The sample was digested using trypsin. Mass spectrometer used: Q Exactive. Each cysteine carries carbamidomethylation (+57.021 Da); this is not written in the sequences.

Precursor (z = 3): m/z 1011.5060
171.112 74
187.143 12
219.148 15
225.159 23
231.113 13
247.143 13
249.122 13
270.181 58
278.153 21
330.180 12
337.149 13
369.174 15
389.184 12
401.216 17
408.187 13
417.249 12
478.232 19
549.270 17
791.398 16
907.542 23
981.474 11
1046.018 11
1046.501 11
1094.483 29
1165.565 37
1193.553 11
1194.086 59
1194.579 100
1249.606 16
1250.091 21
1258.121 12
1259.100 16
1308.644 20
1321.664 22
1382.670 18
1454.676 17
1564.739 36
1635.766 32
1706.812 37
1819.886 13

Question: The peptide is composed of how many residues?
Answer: The peptide is 31 residues long.

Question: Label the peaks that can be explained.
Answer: 278.153 [y2], 478.232 [y4], 549.270 [y5], 791.398 [y7], 1094.483 [y10], 1193.553 [y11], 1321.664 [y12], 1564.739 [y15], 1635.766 [y16], 1706.812 [y17], 1819.886 [y18], 981.474 [y20(2+)], 1046.018 [y21(2+)], 1165.565 [y24(2+)], 1194.086 [y25(2+)], 1258.121 [y26(2+)], 1308.644 [y27(2+)], 171.112 [b2], 270.181 [b3], 417.249 [b4], 389.184 [y3-H2O], 1249.606 [y26-NH3(2+)], 219.148 [internal VF-CO], 231.113 [internal FT-H2O], 247.143 [internal VF], 249.122 [internal FT], 369.174 [internal PAAE], 1194.579 [y25(2+) M+1]

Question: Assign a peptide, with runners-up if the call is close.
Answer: {"VAVFTQGPAAEAALAAGADKVGMDELAAEMK": "99%"}